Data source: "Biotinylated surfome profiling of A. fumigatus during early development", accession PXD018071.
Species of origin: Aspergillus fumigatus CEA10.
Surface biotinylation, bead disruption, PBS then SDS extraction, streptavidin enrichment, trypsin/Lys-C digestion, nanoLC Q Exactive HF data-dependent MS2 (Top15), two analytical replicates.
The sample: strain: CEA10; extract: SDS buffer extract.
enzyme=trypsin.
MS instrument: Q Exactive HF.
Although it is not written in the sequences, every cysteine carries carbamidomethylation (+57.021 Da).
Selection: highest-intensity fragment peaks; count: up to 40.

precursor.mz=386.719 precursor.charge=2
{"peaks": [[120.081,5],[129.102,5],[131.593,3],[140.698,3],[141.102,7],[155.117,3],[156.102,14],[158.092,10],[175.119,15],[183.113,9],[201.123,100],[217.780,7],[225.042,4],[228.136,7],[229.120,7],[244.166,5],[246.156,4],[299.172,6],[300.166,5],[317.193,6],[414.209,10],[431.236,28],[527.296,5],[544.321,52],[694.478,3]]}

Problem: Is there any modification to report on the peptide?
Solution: No.

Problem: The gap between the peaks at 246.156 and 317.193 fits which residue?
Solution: A residue mass of 71.037, that of alanine (A), matches the observed gap of 71.037.

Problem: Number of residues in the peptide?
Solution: Residue count: 7.

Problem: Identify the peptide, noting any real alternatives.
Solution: DILNAAR
Confidence: 0.98

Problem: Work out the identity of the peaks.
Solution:
175.119 y1
246.156 y2
317.193 y3
431.236 y4
544.321 y5
229.120 b2
158.092 y1-NH3
300.166 y3-NH3
414.209 y4-NH3
527.296 y5-NH3
201.123 a2
228.136 internal-LN
299.172 internal-LNA

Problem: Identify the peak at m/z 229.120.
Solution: m/z 229.120, ion b2, the first 2 residues (DI), charge 1+.

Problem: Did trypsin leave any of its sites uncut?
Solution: Missed cleavages: none.

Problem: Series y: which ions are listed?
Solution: y1, y2, y3, y4 and y5.